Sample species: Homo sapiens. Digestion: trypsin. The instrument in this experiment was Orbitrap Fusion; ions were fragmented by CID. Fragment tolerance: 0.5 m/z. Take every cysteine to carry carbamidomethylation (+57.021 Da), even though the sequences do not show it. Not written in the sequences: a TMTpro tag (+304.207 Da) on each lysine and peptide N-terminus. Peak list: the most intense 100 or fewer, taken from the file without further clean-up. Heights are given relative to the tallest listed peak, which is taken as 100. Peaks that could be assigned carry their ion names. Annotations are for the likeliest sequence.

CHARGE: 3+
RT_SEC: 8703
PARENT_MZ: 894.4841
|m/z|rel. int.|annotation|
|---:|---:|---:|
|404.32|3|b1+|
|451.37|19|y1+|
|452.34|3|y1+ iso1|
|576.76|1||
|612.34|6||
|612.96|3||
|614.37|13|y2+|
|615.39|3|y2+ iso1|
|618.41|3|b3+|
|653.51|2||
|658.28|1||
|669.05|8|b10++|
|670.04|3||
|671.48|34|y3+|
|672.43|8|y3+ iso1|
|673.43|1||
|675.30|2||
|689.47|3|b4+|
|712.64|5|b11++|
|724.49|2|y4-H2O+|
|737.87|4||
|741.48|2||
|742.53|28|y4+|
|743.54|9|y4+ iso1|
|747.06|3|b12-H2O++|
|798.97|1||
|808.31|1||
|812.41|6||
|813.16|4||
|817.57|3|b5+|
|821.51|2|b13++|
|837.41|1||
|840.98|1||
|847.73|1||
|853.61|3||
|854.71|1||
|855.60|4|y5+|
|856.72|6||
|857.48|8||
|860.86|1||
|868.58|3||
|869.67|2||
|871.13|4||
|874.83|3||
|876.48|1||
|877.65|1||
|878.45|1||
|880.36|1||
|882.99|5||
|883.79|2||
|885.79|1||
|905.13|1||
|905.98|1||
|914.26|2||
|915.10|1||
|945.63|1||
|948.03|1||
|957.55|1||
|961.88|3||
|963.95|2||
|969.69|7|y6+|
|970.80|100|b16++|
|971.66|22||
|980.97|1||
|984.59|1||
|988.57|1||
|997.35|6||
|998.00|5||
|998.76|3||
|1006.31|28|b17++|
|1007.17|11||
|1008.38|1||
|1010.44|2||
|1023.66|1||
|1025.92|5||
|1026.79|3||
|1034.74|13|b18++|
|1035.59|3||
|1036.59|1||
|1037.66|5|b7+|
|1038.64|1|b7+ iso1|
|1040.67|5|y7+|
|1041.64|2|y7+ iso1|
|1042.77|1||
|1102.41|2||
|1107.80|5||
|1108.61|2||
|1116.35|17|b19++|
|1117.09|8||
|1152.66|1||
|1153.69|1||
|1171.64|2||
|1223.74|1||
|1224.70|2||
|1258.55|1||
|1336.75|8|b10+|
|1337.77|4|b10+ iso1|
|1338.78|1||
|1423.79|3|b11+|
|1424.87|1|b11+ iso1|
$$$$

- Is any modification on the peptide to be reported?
  Negative.

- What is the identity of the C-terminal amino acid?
  Lysine, written K.

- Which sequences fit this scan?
  VTIAQGYDALSSMANIAGYK
ID confidence: 0.99